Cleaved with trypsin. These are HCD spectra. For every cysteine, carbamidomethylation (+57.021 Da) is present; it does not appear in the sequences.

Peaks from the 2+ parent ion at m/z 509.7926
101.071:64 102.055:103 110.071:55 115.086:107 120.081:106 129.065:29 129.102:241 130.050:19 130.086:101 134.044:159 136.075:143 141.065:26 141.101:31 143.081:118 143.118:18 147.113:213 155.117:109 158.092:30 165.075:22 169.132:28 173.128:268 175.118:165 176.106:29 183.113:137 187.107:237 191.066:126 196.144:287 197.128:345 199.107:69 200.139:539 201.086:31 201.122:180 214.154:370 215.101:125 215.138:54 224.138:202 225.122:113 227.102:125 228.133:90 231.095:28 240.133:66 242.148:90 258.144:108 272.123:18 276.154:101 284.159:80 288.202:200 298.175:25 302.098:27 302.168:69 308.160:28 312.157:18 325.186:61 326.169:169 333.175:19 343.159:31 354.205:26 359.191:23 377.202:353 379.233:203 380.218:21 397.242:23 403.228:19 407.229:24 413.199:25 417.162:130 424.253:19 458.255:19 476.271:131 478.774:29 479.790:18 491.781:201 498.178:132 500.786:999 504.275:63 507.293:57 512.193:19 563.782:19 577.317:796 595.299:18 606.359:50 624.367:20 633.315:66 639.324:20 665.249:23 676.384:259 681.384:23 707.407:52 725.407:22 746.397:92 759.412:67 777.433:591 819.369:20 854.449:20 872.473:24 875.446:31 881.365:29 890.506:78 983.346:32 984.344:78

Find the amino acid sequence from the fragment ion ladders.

Charge 2+ and m/z 509.7926 put the neutral mass of the precursor at 1017.571 Da.

Take water plus a proton (19.018) as the start and read the y series from the C-terminus:
y1 147.113: +128.095 = K
y2 276.154: +129.041 = E
y3 377.202: +101.048 = T
y4 476.271: +99.069 = V
y5 577.317: +101.046 = T
y6 676.384: +99.067 = V
y7 777.433: +101.049 = T
y8 890.506: +113.073 = L/I
Mass difference, last y ion to MH+: 128.07 = Q

b ions read from the N-terminal end; the starting point is a proton (1.007):
b2 242.148: +241.141 = a gap that could be L/I + Q
b? 872.473: +630.325 = an unread stretch
Subtract the last b ion from the whole peptide (MH+, less water): 128.09 = K

Peptide: QLTVTVTEK | calculated mass: 1017.571 Da. Telling L from I takes more than these masses.

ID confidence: confident
Annotation: y1+ (147.113), y2+ (276.154), y3+ (377.202), y4+ (476.271), y5+ (577.317), y6+ (676.384), y7+ (777.433), y8+ (890.506), b2+ (242.148), b8+ (872.473), y1-H2O+ (129.102), y1-NH3+ (130.086), y2-H2O+ (258.144), y3-H2O+ (359.191), y4-H2O+ (458.255), y7-H2O++ (380.218), b2-H2O+ (224.138), b2-NH3+ (225.122), b3-H2O+ (325.186), b3-NH3+ (326.169), b4-H2O+ (424.253), b6-H2O+ (624.367), b7-H2O+ (725.407), b8-H2O+ (854.449), a1+ (101.071), a2+ (214.154), precursor-H2O++ (500.786), internal TV-CO (173.128), internal TV-H2O (183.113), internal LT-H2O (197.128), internal TV (201.122), internal LT (215.138), internal TE (231.095), internal TVT-H2O (284.159), internal TVT (302.168), immonium E (102.055)